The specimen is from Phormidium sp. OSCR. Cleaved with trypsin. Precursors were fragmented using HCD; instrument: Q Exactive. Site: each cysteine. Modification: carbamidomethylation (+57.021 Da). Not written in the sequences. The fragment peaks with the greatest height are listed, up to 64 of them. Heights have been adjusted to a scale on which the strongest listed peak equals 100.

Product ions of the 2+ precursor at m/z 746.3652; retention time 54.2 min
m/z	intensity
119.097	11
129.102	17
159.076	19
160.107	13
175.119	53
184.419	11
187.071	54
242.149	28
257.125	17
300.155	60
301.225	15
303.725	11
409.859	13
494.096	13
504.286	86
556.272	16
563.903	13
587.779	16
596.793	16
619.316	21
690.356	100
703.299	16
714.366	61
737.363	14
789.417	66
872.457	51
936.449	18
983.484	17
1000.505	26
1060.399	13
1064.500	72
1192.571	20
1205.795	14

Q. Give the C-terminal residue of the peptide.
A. Arginine, written R.

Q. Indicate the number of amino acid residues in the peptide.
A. The peptide is 13 residues long.

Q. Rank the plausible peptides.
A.
  DALQQM[+15.9949]VADSNKR 0.99

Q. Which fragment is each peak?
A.
  159.076 a2
  175.119 y1
  187.071 b2
  242.149 internal LQ
  257.125 internal QQ
  300.155 b3
  504.286 y4
  556.272 b5
  587.779 y10-18^2+
  596.793 y10^2+
  619.316 y5
  690.356 y6
  703.299 b6
  714.366 precursor-64^2+
  737.363 precursor-18^2+
  789.417 y7
  872.457 y8-64
  936.449 y8
  1064.500 y9
  1192.571 y10

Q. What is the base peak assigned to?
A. The ion at m/z 690.356 is y6, corresponding to the last 6 residues (ADSNKR), charge 1+.

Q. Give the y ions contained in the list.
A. y1, y4, y5, y6, y7, y8, y9 and y10.